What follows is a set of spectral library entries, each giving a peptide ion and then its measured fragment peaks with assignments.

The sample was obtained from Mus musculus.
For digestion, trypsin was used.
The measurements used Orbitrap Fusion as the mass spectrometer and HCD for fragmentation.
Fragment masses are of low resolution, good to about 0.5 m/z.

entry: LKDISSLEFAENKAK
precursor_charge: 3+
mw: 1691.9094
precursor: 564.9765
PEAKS
(129.11,999) [y1-18] (807.47,684) [y7]
(136.06,618) (726.55,465) [y13^2]
(717.57,447) [y13-18^2] (660.44,420) [y6]
(120.22,412) [imm F] (244.18,379)
(737.33,356) (808.46,311) [y7 M+1]
(644.39,305) [b6] (404.42,304) [y7^2]
(430.23,301) (650.35,292)
(201.16,288) [y2-17] (790.58,273) [y14^2]
(719.37,258) (460.12,247)
(593.35,243) (589.40,239) [y5]
(759.41,238) (936.49,235) [y8]
(661.44,203) [y6 M+1] (441.69,200)
(556.66,199) (175.12,189)
(130.12,184) (180.14,174)
(243.14,173) (886.52,172) [b8]
(643.72,170) (651.42,167)
(215.15,165) (357.27,155) [b3]
(226.10,131) (229.18,131)
(419.83,130) (809.49,120)
(937.52,119) [y8 M+1] (346.33,114) [y3]
(442.43,114) (385.24,114)
(887.42,101) [b8 M+1] (343.17,100)
(826.44,93) (973.50,88)
(316.14,88) (360.28,87)
(908.51,86) (942.63,82)
(1223.60,73) [y11] (1224.65,65) [y11 M+1]
(1185.58,58) (943.52,56)
(1005.51,56) (1049.59,49) [y9]
(1225.60,46) (1070.48,46)
(1050.53,44) (1082.63,43)
(1136.60,41) [y10] (1186.70,34)
(1137.62,27) [y10 M+1] (1051.44,26)
How sure: almost certain, 99%